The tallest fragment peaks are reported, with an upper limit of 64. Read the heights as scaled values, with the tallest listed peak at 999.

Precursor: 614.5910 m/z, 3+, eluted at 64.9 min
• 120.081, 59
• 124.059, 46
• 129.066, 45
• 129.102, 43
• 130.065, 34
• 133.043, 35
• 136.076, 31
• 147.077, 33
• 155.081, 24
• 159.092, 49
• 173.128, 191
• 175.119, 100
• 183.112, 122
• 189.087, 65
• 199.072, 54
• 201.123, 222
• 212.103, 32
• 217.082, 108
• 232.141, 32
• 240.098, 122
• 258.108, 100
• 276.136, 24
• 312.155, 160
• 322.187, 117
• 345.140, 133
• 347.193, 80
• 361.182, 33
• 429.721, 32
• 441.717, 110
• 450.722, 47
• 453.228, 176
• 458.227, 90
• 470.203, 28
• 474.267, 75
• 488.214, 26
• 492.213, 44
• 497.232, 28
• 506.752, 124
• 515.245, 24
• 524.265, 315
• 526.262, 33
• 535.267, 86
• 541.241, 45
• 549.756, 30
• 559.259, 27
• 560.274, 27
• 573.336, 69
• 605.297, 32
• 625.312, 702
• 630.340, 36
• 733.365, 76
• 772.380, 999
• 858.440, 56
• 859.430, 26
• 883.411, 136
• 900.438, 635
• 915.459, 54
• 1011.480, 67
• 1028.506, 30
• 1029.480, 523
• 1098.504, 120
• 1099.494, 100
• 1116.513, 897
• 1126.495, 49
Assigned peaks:
y1 +R	175.119
y2 +G	232.141
y3 +E	361.182
y4 +I	474.267
y5 +V	573.336
y6 +C(+57.02)	733.365
C(cam) immonium	133.043
Y immonium	136.076
W immonium	159.092
Sequence: DSQDPYC(+57.02)GWC(+57.02)VIEGR [90%]
Elemental formula: C77H112N22O27S2 | Calculated monoisotopic mass: 1840.7509 Da | Explained intensity: 6% | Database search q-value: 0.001 | From protein: Plexin-B2 (Plxnb2, A6K7K6) | Observed mass: 1840.751 Da | Order not shown by the fragments: D1-W9

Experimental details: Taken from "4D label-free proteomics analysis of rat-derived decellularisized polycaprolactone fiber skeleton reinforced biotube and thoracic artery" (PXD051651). The sample derives from Rattus norvegicus. Sample conditions: material: decellularized polycaprolactone fiber reinforced biotube. enzyme=trypsin. The spectra come from Orbitrap Fusion, and fragmentation was by HCD.